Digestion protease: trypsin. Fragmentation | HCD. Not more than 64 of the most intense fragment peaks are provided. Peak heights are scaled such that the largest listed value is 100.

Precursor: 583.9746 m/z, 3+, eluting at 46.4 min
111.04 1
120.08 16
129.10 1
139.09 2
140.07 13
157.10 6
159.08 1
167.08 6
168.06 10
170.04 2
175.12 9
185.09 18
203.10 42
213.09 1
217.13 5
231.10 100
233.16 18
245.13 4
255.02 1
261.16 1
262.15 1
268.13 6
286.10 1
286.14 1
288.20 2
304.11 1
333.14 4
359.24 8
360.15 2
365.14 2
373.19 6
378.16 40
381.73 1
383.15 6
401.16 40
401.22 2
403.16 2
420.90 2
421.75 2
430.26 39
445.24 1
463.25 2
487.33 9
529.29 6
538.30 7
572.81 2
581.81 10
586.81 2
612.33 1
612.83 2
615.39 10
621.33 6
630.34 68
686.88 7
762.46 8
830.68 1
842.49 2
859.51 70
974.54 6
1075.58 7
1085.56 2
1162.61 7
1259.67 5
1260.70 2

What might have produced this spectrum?
- TEFIPSTDPFQKALR - 99%

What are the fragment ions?
120.08 → immonium F
157.10 → int PS-CO
167.08 → int PS-H2O
175.12 → y_1+
185.09 → int PS
203.10 → a_2+
213.09 → b_2-H2O+
217.13 → int PF-CO
231.10 → b_2+
233.16 → int FI-CO
245.13 → int PF
261.16 → int FI
268.13 → int PST-H2O
286.10 → int STD-H2O
286.14 → int PST
288.20 → y_2+
304.11 → int STD
359.24 → y_3+
360.15 → b_3-H2O+
373.19 → int PFQ
378.16 → b_3+
381.73 → y_6++
401.16 → int PSTD
421.75 → y_7-NH3++
430.26 → y_7++
445.24 → int FIPS
487.33 → y_4+
529.29 → y_9-H2O++
538.30 → y_9++
572.81 → y_10-H2O++
581.81 → y_10++
615.39 → y_5+
621.33 → y_11-H2O++
630.34 → y_11++
686.88 → y_12++
762.46 → y_6+
842.49 → y_7-NH3+
859.51 → y_7+
974.54 → y_8+
1075.58 → y_9+
1162.61 → y_10+
1259.67 → y_11+

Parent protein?
Coiled-coil domain-containing protein 134 (CCDC134, Q9H6E4), residues 187 to 201.